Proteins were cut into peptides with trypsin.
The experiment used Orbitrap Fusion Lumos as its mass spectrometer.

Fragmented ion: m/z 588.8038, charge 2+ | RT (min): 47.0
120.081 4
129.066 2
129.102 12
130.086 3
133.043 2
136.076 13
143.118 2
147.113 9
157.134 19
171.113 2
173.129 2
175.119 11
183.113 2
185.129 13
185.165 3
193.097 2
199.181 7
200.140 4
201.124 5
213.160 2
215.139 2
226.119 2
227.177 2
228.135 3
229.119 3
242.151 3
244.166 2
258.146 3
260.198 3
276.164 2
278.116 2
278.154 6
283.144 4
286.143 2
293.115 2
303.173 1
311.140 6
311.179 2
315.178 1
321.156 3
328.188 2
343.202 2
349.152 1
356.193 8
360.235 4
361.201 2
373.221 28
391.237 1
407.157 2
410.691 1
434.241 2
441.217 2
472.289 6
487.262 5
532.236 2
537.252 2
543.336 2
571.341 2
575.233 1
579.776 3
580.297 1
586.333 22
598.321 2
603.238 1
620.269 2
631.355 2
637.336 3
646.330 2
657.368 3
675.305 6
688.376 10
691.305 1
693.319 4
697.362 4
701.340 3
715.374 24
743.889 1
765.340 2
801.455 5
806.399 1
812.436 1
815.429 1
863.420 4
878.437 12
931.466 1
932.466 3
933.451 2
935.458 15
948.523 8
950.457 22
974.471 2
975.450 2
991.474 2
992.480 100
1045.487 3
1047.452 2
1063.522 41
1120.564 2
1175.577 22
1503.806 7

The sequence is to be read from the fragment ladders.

Precursor m/z 588.8038, charge 2+, neutral mass 1175.593 Da.

The y series goes from the C-terminus, and its starting value is water plus a proton (19.018):
y1 175.119: +156.101 = R
y2 276.164: +101.045 = T
y3 373.221: +97.057 = P
y4 472.289: +99.068 = V
y5 586.333: +114.044 = N
y6 715.374: +129.041 = E
y7 878.437: +163.063 = Y
y8 935.458: +57.021 = G
y9 992.480: +57.022 = G
y10 1063.522: +71.042 = A
Difference between MH+ and the last y ion: 113.08 = L/I

Take a proton (1.007) as the start and read the b series from the N-terminus:
b2 185.129: +184.122 = a gap that fits A + L/I (order open)
b3 242.151: +57.022 = G

LAGGYENVPTR matches; calculated mass 1175.593 Da. The ladders do not distinguish L from I.

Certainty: near certain
Ion assignments: 129.066 (internal AG) | 136.076 (immonium Y) | 157.134 (a2) | 175.119 (y1) | 185.129 (b2) | 242.151 (b3) | 276.164 (y2) | 278.116 (internal GGY) | 293.115 (internal YE) | 349.152 (internal AGGY) | 356.193 (y3-17) | 373.221 (y3) | 407.157 (internal YEN) | 472.289 (y4) | 580.297 (p-17^2+) | 586.333 (y5) | 697.362 (y6-18) | 715.374 (y6) | 878.437 (y7) | 935.458 (y8) | 974.471 (y9-18) | 975.450 (y9-17) | 992.480 (y9) | 1063.522 (y10)